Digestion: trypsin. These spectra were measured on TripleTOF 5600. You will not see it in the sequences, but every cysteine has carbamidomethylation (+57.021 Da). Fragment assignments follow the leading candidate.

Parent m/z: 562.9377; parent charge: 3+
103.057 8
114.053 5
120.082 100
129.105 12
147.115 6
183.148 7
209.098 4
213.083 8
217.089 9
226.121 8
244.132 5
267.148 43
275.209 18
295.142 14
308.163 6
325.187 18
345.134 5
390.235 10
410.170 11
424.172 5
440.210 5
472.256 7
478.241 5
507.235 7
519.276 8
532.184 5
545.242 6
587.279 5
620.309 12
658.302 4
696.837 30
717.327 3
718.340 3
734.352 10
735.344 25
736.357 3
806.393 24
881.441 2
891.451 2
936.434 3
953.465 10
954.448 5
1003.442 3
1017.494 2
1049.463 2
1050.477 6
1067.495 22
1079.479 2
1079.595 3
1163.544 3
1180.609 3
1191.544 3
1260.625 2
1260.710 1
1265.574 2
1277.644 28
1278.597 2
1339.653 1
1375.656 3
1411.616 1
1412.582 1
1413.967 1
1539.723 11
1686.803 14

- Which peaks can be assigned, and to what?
  147.115 = y1; 275.209 = y2; 390.235 = y3; 519.276 = y4; 735.344 = y6; 806.393 = y7; 953.465 = y8; 1277.644 = y11; 696.837 = y12²⁺; 1539.723 = y13; 295.142 = b2; 410.170 = b3; 620.309 = b5; 734.352 = b6; 1067.495 = b9; 1412.582 = b12; 936.434 = y8-NH3; 1163.544 = y10-NH3; 1260.625 = y11-NH3; 1375.656 = y12-NH3; 717.327 = b6-NH3; 1049.463 = b9-H2O; 1050.477 = b9-NH3; 267.148 = a2; 1686.803 = p; 244.132 = internal DK; 325.187 = internal PLN; 472.256 = internal PLNF; 120.082 = imm(F)

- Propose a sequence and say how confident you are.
  FFDPLNFADTEDKK
Probability correct: 0.99
Not ruled out: none

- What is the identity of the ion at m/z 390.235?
  m/z 390.235 is identified as y3, representing the last 3 residues (DKK), charge 1+.